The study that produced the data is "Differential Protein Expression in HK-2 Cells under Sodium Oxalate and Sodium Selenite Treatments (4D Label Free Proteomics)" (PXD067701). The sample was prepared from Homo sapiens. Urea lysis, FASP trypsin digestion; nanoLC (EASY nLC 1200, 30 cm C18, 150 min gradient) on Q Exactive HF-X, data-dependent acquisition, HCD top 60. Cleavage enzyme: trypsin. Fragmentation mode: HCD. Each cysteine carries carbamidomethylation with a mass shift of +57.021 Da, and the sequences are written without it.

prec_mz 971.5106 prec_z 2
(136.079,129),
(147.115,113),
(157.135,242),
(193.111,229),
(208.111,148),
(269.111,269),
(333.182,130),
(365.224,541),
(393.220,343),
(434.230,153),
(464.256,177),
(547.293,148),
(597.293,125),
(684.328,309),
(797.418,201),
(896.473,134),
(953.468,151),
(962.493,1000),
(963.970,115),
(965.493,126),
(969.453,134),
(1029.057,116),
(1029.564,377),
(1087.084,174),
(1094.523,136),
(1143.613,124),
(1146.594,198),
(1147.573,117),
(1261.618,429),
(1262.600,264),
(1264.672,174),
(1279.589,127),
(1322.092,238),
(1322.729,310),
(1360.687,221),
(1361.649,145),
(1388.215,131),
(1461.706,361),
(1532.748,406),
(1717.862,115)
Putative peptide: QPAIATVDSYVISYTGEK 0.99
Theoretical neutral mass: 1940.9731 Da | Intensity explained: 50% | Bond coverage: 12 of 17 | Protein match: Tenascin (TNC, P24821) | Protein positions: 1820-1837 | Protein's organism: Homo sapiens | Precursor neutral mass: 1941.007 Da | Termini: one end was not made by the enzyme | Order taken from the database: Q1-I4, S9-Y10, G16-E17
Annotation: immonium Y = 136.079; y1+ = 147.115; b2-H2O+ = 208.111; y3+ = 333.182; b4-NH3+ = 393.220; y4+ = 434.230; b5-NH3+ = 464.256; y5+ = 597.293; y6+ = 684.328; y7+ = 797.418; y8+ = 896.473; precursor-H2O++ = 962.493; y10+ = 1146.594; y11+ = 1261.618; y12+ = 1360.687; y13+ = 1461.706; y14+ = 1532.748